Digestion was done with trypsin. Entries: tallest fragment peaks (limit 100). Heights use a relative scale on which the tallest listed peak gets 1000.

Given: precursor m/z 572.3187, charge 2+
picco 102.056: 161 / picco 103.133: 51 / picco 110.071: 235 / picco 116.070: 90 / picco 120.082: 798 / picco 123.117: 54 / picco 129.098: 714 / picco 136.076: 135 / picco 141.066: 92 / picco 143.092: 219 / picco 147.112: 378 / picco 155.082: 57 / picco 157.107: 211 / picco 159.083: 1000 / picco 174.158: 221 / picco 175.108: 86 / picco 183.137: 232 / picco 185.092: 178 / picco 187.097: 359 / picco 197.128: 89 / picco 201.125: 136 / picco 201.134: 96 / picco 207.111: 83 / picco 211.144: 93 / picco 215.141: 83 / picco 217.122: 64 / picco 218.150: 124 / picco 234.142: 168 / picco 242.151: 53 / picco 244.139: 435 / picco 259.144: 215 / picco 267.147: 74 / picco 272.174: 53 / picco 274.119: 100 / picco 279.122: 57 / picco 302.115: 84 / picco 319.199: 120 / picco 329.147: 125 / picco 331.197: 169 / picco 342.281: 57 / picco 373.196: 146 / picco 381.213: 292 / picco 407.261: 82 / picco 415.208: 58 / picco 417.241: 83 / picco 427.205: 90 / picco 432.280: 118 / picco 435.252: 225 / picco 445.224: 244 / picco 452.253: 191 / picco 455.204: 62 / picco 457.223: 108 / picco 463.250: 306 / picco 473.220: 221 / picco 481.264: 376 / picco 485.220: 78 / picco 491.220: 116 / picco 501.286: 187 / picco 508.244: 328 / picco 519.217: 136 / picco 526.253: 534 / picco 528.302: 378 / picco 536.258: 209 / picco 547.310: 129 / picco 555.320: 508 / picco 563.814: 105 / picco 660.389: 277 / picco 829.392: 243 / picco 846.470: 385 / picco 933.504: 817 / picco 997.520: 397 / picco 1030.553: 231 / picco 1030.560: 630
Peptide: IPSWIDLTAK
Certainty: 0.45
Could also be: IPSWLDITAK 0.45
Neutral mass: 1142.623 Da
Marked peaks (best match):
ion	m/z
y8	933.504
y9	1030.560
y7	846.470
y1	147.112
y6	660.389
y2-NH3	201.125
y5	547.310
y2	218.150
y3	319.199
y4	432.280
precursor-NH3^2	563.814
b2	211.144